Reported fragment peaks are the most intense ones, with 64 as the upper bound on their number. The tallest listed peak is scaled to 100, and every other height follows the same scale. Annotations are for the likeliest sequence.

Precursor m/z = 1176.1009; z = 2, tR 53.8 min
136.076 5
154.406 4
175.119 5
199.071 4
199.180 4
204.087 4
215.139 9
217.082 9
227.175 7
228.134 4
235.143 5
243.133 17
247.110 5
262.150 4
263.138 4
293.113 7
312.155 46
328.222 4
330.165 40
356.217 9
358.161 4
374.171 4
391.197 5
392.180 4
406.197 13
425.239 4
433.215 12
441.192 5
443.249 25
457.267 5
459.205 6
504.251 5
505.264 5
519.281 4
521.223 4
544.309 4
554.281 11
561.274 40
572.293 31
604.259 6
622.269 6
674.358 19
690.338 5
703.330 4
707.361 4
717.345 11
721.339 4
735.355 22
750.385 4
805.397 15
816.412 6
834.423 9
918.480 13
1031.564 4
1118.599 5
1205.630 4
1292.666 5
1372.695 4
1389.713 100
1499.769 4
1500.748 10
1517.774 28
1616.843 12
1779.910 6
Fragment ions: 1389.713 is y14, 312.155 is b3-H2O, 330.165 is b3, 561.274 is y6, 572.293 is b5, 1517.774 is y15, 443.249 is b4, 735.355 is b6, 674.358 is y7, 243.133 is int LE, 805.397 is y8, 406.197 is int LEY, 918.480 is y9, 1616.843 is y16, 433.215 is y4, 717.345 is b6-H2O, 554.281 is b5-H2O, 1500.748 is y15-NH3, 217.082 is b2, 356.217 is int LLE, 215.139 is int TL, 834.423 is b7, 227.175 is int LL, 293.113 is int EY, 1779.910 is y17, 816.412 is b7-H2O, 505.264 is int LEYV, 504.251 is y5, 1118.599 is y11, 235.143 is int YV-CO, 175.119 is y1, 136.076 is immonium Y, 1292.666 is y13, 391.197 is int YVQ, 457.267 is int TLLE, 328.222 is int TLL, 199.071 is b2-H2O, 707.361 is a6, 263.138 is int YV, 228.134 is int VQ, 374.171 is int EYV-H2O, 262.150 is y2, 750.385 is y15-H2O++, 1205.630 is y12, 519.281 is int LLEY, 392.180 is int EYV, 199.180 is int LL-CO, 1499.769 is y15-H2O, 1372.695 is y14-NH3, 425.239 is b4-H2O, 1031.564 is y10
ID: DTLLEYVQPSSSILMLGAGNSR
Assignment confidence: high, 99%
PTMs: none
Precursor mass error: +1.4 ppm
Matched intensity: 91%
Bond coverage: 19 of 21
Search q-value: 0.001
From protein: Methyltransferase type 11 domain-containing protein (PCOR1329_LOCUS35508, A0ABN9T4M2)
Precursor neutral mass: 2350.187 Da
Order taken from the database: D1-T2, G19-N20

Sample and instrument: The material is from Prorocentrum donghaiense. Sample conditions: material: cells (field phytoplankton); setting: coastal sea, dinoflagellate bloom area; extract: tryptic peptides, high-pH reversed-phase fraction. Protein digestion was performed with trypsin. The spectra come from Q Exactive HF, and fragmentation was by HCD.